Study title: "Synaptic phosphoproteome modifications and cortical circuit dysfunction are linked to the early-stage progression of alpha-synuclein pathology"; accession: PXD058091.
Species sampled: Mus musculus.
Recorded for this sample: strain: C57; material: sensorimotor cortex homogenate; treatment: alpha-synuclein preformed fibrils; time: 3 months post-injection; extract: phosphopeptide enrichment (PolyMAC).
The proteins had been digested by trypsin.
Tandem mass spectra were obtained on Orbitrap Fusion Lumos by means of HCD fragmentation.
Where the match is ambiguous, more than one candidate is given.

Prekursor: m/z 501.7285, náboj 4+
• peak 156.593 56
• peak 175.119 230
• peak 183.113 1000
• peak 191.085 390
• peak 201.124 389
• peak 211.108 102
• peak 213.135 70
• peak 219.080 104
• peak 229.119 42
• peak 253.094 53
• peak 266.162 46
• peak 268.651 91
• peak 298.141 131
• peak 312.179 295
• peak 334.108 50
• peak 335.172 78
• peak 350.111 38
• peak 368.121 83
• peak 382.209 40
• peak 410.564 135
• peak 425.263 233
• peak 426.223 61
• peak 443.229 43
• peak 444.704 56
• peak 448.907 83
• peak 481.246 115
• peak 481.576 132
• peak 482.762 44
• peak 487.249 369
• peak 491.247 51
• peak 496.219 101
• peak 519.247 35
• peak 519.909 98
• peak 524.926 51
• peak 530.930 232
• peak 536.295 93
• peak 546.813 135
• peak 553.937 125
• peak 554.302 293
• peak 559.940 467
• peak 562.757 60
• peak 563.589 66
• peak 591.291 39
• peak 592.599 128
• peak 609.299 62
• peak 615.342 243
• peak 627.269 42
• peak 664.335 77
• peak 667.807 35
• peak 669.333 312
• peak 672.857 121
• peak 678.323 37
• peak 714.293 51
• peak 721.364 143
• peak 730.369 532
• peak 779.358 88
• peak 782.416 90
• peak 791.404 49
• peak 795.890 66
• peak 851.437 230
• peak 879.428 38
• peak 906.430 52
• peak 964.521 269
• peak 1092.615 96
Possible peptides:
#1 EVSMDDHKLS(+79.97)LDELHR, 99%
Calculated mass: 2002.8820 Da; From protein: Sodium/potassium-transporting ATPase subunit alpha-1 (Atp1a1, Q8VDN2); Organism: Mus musculus; Measured neutral mass: 2002.885 Da
Assignments:
y2²⁺	156.593
y1	175.119
int. SM-CO	191.085
a2	201.124
b2-H2O	211.108
y3²⁺	213.135
int. SM	219.080
b2	229.119
int. DH	253.094
int. HK	266.162
y4-H2O²⁺	268.651
b3-H2O	298.141
y2	312.179
int. SMD	334.108
y5²⁺	335.172
int. DDH	368.121
y3	425.263
y7-H3PO4²⁺	426.223
y14⁴⁺	444.704
y8-H3PO4²⁺	482.762
int. DDHK	496.219
y12³⁺	519.909
y4-H2O	536.295
y9-H3PO4²⁺	546.813
y4	554.302
b10-H3PO4²⁺	562.757
y13³⁺	563.589
y14³⁺	592.599
y10-H3PO4²⁺	615.342
y10²⁺	664.335
y5	669.333
y11-H3PO4²⁺	672.857
y12-H3PO4²⁺	730.369
y12²⁺	779.358
y6	782.416
y13-H3PO4²⁺	795.890
y7-H3PO4	851.437
y8-H3PO4	964.521
y9-H3PO4	1092.615